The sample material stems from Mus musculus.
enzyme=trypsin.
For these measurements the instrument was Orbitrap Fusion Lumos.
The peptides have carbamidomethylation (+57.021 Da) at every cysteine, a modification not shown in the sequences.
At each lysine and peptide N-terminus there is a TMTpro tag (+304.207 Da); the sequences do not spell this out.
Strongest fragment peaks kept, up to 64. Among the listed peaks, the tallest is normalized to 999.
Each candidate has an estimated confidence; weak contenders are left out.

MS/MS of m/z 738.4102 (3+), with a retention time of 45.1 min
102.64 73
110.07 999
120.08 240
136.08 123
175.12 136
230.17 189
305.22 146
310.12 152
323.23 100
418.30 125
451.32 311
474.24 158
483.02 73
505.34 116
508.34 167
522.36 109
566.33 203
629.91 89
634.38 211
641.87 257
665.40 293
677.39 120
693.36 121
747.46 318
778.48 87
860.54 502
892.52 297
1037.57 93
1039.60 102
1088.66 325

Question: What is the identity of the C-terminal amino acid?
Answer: Lysine, written K.

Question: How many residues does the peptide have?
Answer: Residue count: 15.

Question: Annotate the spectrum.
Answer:
  451.32 y1 +K
  508.34 y2 +G
  1037.57 y7
  566.33 b3 +GGF
  665.40 b4 +V
  778.48 b5 +L
  892.52 b6 +N
  1039.60 b7 +F
  110.07 imm. H
  120.08 imm. F
  305.22 whole tag

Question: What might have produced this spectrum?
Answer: GGFVLNFHADTELGK
Estimated probability: 0.90
Probable co-eluting peptide: ISEILLDHGAPIQAK, 3+, precursor 738.44. Ions: y2 522.36, b3 634.38, b4 747.46, b5 860.54, b7 1088.66